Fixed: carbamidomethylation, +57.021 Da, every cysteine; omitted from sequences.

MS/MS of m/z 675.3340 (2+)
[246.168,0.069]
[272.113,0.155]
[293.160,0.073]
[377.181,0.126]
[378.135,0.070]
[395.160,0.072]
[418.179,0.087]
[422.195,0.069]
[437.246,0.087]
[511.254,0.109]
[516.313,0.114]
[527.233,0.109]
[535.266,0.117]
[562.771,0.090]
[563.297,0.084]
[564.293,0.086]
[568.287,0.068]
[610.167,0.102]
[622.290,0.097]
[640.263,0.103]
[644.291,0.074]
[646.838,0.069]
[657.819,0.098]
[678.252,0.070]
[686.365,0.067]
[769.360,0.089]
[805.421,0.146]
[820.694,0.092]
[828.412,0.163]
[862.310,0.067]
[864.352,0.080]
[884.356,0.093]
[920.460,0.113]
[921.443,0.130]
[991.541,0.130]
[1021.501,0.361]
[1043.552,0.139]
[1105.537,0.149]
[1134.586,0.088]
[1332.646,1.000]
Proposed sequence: QSITDELKQCK
P(correct): 99%
Lower-ranked matches: none in contention
Formula: C55H96N16O21S | Bond coverage: 6 of 10 | Source protein: Sarcolemmal membrane-associated protein (Slmap, Q3URD3) | Protein positions: 793-803 | Species: Mus musculus | Precursor neutral mass: 1348.653 Da
Matched peaks:
418.179	y3-NH3
511.254	y8++
563.297	y4
769.360	b7-H2O
805.421	y6
920.460	y7
1021.501	y8
1043.552	b9
1134.586	y9

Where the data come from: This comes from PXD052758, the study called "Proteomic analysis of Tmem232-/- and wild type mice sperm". The sample was obtained from Mus musculus. Sample details: material: sperm from caudal epididymis; time: 8 weeks old; multiplexed genotypes: Tmem232 knockout and wild type. Cleavage enzyme: trypsin. Instrument of acquisition: timsTOF Pro. Note that fragments of known charge are reported as if singly charged.